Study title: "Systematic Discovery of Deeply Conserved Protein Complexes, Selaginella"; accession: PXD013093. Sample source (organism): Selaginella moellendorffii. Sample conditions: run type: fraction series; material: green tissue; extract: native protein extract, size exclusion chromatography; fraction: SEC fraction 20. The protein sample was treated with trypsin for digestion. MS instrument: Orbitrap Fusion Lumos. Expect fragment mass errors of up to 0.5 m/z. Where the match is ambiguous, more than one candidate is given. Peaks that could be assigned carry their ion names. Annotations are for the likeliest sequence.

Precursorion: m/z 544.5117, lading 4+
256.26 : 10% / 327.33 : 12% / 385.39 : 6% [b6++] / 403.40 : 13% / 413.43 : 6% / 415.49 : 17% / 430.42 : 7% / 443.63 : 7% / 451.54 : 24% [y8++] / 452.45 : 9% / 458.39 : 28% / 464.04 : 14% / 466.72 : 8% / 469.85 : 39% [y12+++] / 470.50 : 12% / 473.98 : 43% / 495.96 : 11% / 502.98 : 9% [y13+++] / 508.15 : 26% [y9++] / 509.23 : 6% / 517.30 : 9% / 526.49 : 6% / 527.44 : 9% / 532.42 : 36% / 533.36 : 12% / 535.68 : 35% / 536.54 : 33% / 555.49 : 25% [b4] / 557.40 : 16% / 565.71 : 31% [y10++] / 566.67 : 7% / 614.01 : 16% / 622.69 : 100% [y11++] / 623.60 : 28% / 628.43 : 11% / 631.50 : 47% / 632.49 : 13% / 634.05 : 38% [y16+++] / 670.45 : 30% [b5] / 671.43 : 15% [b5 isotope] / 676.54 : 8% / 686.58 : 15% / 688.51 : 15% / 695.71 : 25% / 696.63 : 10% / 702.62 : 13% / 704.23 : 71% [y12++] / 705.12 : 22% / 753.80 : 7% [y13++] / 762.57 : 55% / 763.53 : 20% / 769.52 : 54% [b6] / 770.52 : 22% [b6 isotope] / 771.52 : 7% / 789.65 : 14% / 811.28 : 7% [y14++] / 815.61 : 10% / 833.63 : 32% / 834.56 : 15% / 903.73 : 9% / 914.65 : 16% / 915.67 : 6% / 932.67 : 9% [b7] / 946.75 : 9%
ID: IYDYDVYNDLGNPDKDKK
P(correct): 99%
Modifications: none
Error: +0.4 ppm
Share of listed intensity explained: 40%
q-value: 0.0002
Source protein: Lipoxygenase (LOX7, D8R6V6)
Position in protein: 250-267
Species: Selaginella moellendorffii
Observed mass: 2174.018 Da
Stretches of unproven order: I1-Y2, D3-Y4, G11-K18